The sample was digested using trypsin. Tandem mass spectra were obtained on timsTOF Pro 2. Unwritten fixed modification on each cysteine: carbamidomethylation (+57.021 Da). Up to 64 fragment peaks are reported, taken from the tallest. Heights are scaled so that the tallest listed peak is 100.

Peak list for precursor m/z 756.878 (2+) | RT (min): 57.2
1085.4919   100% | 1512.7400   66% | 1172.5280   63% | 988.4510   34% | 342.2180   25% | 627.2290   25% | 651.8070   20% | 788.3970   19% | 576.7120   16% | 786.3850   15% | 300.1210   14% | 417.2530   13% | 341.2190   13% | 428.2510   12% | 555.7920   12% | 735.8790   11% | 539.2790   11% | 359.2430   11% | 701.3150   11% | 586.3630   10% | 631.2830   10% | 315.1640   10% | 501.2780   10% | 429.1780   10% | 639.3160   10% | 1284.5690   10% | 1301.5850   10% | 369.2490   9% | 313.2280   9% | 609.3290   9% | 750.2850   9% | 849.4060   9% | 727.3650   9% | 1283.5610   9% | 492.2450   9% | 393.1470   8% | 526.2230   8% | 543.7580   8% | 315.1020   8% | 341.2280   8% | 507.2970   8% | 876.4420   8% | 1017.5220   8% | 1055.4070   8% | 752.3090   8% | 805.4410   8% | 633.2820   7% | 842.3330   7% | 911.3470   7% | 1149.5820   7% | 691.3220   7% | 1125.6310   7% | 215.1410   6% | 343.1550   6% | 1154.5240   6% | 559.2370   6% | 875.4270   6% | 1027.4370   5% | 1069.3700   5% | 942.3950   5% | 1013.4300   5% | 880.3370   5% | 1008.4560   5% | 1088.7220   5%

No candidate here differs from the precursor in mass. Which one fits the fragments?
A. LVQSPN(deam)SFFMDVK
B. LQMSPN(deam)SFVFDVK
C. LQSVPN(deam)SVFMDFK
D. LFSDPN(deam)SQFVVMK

The answer is A, LVQSPN(deam)SFFMDVK. How many b and y ions does each candidate match? 9 for A, 0 for B, 5 for C and 0 for D.

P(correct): 0.95
Ions assigned: 492.2450 y4 | 639.3160 y5 +F | 786.3850 y6 +F | 988.4510 y8 +N(deam)S | 1085.4919 y9 +P | 1172.5280 y10 +S | 341.2190 b3 +LVQ | 428.2510 b4 +S | 727.3650 b7 +PN(deam)S | 1154.5240 y10-H2O | 1283.5610 y11-NH3 | 691.3220 y12-H2O^2 | 507.2970 b5-H2O | 313.2280 a3 | 1512.7400 prec | 300.1210 int. SPN(deam) | 315.1640 int. VQS | 1284.5690 y11-NH3 iso1